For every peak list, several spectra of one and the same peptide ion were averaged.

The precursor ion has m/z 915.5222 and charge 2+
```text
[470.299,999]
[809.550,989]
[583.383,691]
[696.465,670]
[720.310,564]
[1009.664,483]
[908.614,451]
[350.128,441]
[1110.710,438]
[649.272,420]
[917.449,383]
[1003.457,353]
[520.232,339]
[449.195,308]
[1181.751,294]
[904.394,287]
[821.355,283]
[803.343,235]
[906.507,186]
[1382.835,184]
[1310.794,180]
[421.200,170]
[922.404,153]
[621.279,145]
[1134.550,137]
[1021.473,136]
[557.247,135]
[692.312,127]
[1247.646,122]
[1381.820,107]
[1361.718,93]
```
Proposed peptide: YGEVAEATTVILLPVVR (firm, 99%)
Calculated mass: 1829.0299 Da | Protein: Rubisco accumulation factor 1, chloroplastic (RAF1, B4FR29) | Protein positions: 312-328 | Residues the ladder does not order: Y1-E3, P14-R17
Peak labels: 470.30 -> y4+, 583.38 -> y5+, 696.47 -> y6+, 809.55 -> y7+, 908.61 -> y8+, 1009.66 -> y9+, 1110.71 -> y10+, 1181.75 -> y11+, 1310.79 -> y12+, 1381.82 -> y13+, 350.13 -> b3+, 449.20 -> b4+, 520.23 -> b5+, 649.27 -> b6+, 720.31 -> b7+, 821.36 -> b8+, 922.40 -> b9+, 1021.47 -> b10+, 1134.55 -> b11+, 1247.65 -> b12+, 803.34 -> b8-H2O+, 904.39 -> b9-H2O+, 1003.46 -> b10-H2O+, 421.20 -> a4+, 621.28 -> a6+, 692.31 -> a7+, 906.51 -> precursor-H2O++

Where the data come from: The sample derives from Zea mays. MS/MS fragmentation: CID.